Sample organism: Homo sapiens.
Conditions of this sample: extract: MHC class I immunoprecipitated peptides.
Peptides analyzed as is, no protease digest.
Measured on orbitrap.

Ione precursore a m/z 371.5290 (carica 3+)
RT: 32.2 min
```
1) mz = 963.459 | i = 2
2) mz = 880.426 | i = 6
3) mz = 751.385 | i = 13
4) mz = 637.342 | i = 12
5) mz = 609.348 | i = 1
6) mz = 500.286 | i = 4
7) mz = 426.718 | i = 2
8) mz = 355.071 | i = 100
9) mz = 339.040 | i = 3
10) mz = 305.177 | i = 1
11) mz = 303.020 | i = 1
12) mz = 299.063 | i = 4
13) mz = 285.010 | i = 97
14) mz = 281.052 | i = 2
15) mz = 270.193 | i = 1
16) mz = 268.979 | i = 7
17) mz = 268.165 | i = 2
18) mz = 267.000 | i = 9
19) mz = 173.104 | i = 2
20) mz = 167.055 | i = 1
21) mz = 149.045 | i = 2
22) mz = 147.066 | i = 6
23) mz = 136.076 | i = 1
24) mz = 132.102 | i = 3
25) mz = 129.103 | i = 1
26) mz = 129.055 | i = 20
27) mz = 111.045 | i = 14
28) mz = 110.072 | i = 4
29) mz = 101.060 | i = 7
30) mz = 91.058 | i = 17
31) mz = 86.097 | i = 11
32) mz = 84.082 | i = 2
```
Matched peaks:
y(1)+ +I: 132.102
b(2)+ +RL: 270.193
b(4)+ +TE: 500.286
b(5)+ +H: 637.342
b(6)+ +N: 751.385
b(7)+ +E: 880.426
b(8)-H2O+: 963.459
a(5)+: 609.348
immonium L/I: 86.097
immonium H: 110.072
ID: RLTEHNETI (firm)
PTMs: none | Error: +2.7 ppm | Explained intensity: 16% | Bond coverage: 6 of 8 | From protein: Supervillin (SVIL, O95425) | Observed mass: 1111.565 Da